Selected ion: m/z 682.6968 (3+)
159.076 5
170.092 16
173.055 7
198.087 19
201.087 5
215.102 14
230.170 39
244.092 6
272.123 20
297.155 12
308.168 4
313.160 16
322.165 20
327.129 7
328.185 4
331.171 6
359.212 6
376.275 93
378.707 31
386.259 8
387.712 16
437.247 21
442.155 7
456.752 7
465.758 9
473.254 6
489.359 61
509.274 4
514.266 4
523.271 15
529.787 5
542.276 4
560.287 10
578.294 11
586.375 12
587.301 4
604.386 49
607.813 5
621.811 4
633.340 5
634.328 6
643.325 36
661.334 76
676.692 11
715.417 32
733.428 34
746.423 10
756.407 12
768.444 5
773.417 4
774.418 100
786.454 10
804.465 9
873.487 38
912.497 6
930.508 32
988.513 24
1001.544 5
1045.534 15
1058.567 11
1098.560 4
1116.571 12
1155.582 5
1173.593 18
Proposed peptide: no peptide assigned
Precursor neutral mass: 2045.069 Da

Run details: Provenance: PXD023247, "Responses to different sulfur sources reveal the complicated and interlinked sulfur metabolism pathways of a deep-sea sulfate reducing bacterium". The sample under study is from Oceanidesulfovibrio marinus. Digestion of the proteins employed trypsin. Fragmentation was carried out by HCD, with Q Exactive Plus as the instrument.